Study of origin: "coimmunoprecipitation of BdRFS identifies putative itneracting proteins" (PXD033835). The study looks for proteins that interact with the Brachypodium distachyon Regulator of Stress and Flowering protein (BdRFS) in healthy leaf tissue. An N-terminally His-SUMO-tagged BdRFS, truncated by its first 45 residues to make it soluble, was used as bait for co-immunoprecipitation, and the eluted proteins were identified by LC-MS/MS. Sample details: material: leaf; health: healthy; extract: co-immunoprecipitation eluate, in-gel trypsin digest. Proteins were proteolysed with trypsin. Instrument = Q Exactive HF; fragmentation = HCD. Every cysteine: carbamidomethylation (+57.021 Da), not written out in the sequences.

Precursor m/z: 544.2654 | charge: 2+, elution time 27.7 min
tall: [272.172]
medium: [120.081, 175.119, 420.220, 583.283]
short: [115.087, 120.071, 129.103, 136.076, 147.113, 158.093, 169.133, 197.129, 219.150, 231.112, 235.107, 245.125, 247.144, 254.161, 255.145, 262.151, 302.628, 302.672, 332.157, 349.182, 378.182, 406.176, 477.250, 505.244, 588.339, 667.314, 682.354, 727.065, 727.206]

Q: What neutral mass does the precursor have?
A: The expression (m/z − 1.00728) × 2 evaluates to 1086.516 Da.

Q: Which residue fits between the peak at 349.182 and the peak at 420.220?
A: For a gap of 71.038, the match is alanine (A), with residue mass 71.037.

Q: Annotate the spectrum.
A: y1 (175.119), y2 (262.151), y3 (349.182), y4 (420.220), y5 (583.283), y6 (682.354), b3 (406.176), b4 (505.244), y1-NH3 (158.093), y2-NH3 (245.125), y3-NH3 (332.157), a2 (231.112), a3 (378.182), a4 (477.250), int(FV-CO) (219.150), int(YA) (235.107), int(FV) (247.144), imm(F) (120.081), imm(Y) (136.076)

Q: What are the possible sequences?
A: (pyro)-QFFVYASSR - almost certain

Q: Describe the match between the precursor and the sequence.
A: Expected m/z 544.2640; deviation +2.6 ppm.

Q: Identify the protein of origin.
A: Amine oxidase domain-containing protein (BRADI_3g20677v3, A0A0Q3I6A4), residues 331 to 339.

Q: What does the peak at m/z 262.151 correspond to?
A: m/z: 262.151 | Ion: y2 | Description: the last 2 residues (SR), charge 1+

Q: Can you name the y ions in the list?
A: y1, y2, y3, y4, y5 and y6.